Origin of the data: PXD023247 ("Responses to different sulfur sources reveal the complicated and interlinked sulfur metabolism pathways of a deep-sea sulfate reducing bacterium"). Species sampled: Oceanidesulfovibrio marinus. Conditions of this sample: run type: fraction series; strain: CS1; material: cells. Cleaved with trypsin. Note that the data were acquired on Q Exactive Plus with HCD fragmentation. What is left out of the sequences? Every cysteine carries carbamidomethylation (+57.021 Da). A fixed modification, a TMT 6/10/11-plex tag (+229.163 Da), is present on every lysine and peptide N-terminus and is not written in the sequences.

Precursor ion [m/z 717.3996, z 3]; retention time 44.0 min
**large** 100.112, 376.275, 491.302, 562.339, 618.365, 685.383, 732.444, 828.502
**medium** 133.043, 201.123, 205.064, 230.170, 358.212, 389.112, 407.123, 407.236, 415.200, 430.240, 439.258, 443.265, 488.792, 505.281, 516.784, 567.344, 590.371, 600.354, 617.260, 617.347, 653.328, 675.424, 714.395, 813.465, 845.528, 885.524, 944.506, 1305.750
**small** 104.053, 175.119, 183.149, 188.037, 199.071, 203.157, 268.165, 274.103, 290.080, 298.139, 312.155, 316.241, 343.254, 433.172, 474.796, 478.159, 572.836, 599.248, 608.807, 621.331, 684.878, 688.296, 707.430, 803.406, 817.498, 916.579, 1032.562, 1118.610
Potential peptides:
1. STSLPIGM[Oxidation]SDALGIADK 99%
Modified residues: oxidation on M8 | Theoretical neutral mass: 2149.1706 Da | Precursor error: +3.0 ppm | Share of listed intensity explained: 64% | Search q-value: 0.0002 | From protein: glutamate synthase (NADPH) (DQK91_01380, A0A6P1ZLD3) | Species: Oceanidesulfovibrio marinus | Order not fixed by the main ion series: S1-S3, P5-I6, S9-A11
Fragment assignments: imm. M (104.05); int SL (201.12); int GM[Oxidation] (205.06); cleaved tag (230.17); int PIG (268.17); int SDA (274.10); y5-NH3^2 (358.21); y1 (376.28); int GM[Oxidation]SD (407.12); int PIGM[Oxidation] (415.20); y2 (491.30); b3 (505.28); y3 (562.34); a4 (590.37); b4-H2O (600.35); int PIGM[Oxidation]SD (617.26); b4 (618.37); y11-NH3^2 (653.33); y4 (675.42); y5 (732.44); b6 (828.50); y6 (845.53); b7 (885.52); b8 (1032.56)